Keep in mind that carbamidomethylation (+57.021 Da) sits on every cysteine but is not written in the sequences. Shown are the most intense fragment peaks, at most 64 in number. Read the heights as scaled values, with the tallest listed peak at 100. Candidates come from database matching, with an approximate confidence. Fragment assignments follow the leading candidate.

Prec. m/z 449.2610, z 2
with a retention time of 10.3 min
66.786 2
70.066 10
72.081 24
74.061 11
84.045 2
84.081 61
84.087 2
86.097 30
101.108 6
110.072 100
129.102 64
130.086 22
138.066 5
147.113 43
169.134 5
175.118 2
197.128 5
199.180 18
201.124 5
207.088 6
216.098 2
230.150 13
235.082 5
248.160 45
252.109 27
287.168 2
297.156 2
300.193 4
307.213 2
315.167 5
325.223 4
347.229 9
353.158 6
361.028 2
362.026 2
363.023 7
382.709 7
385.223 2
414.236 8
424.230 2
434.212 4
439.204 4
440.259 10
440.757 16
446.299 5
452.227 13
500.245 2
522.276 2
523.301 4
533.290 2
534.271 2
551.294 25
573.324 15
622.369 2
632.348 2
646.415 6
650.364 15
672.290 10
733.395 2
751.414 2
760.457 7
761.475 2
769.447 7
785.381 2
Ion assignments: y1 +K (147.113); y2 +T (248.160); y3 +V (347.229); y4 +V (446.299); y6 +TV (646.415); y7 +N (760.457); b2 +HN (252.109); b3 +T (353.158); b4 +V (452.227); b5 +V (551.294); b6 +V (650.364); b7 +T (751.414); y1-H2O (129.102); y1-NH3 (130.086); y2-H2O (230.150); b2-NH3 (235.082); b4-H2O (434.212); b5-H2O (533.290); b5-NH3 (534.271); b6-H2O (632.348); b7-H2O (733.395); a4 (424.230); a5 (523.301); a6 (622.369); p-H2O++ (440.259); TV internal (201.124); NT internal (216.098); NTV-H2O internal (297.156); TVV internal (300.193); NTV internal (315.167); NTVV internal (414.236); imm V (72.081); imm T (74.061); imm K-NH3 (84.081); imm K (101.108); imm H (110.072)
Top hit: HNTVVVTK - almost certain
PTMs: none; Precursor error: -0.6 ppm; Cleavages seen: 7 of 7; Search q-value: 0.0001

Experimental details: The peptides result from digestion with trypsin.